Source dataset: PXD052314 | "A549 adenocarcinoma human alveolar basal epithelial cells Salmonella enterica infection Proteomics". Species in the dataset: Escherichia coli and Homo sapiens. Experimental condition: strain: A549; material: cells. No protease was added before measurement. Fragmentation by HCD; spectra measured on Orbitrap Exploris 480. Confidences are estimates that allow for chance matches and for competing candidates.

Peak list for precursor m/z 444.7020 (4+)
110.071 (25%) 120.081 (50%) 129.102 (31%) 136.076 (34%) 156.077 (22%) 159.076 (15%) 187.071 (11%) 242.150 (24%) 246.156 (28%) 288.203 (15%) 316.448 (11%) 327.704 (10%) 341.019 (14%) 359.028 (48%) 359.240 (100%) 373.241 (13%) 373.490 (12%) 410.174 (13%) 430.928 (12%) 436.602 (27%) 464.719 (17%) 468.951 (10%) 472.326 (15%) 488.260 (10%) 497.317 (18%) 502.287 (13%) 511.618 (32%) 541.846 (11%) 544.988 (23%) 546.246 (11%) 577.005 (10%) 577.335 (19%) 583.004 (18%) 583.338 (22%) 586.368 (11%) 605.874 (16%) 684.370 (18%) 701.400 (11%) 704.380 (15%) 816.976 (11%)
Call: VYM[Oxidation]FQYDSTHGKFH (prob. 0.90)
Modified residues: oxidation on M3; Molecular formula: C82H110N20O23S; Monoisotopic mass: 1774.7773 Da; Precursor mass error: +0.9 ppm; Intensity explained: 22%; Bonds covered: 5 of 13; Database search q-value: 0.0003; Protein's organism: Homo sapiens
What each peak is: y1 +H 156.077 | y4 +GKF 488.260 | y8++ 464.719 | y9++ +Y 546.246 | b3 +VYM[Oxidation] 410.174 | Imm-H 110.071 | Imm-F 120.081 | Imm-Y 136.076